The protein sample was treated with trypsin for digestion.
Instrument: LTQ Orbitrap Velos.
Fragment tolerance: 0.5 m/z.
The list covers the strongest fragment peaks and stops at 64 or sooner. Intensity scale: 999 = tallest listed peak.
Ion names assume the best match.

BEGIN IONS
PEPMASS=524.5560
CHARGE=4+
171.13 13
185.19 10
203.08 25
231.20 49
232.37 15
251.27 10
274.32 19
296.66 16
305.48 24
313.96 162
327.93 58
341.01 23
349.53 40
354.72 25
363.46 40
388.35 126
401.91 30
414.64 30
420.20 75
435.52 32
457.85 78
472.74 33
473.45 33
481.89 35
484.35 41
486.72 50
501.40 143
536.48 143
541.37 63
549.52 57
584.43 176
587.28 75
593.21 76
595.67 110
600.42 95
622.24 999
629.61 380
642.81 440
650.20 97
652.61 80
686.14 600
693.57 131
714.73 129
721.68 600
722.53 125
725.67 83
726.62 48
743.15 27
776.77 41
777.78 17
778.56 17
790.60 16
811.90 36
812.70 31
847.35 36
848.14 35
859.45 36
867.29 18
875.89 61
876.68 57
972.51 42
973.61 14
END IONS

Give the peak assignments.
y4 at 473.45; y9++ at 536.48; y10++ +W at 629.61; y11++ +L at 686.14; y12++ +A at 721.68; y16+++ at 642.81; b2 +AV at 171.13; b5 +KNQ at 541.37; b7 +LA at 725.67; b14++ at 811.90; y5-H2O at 584.43; b7 isotope at 726.62

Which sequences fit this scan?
{"AVKNQLALWDQILEGRIK": "99%"}

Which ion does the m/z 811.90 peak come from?
m/z 811.90 corresponds to b14++, i.e. the first 14 residues (AVKNQLALWDQILE), charge 2+.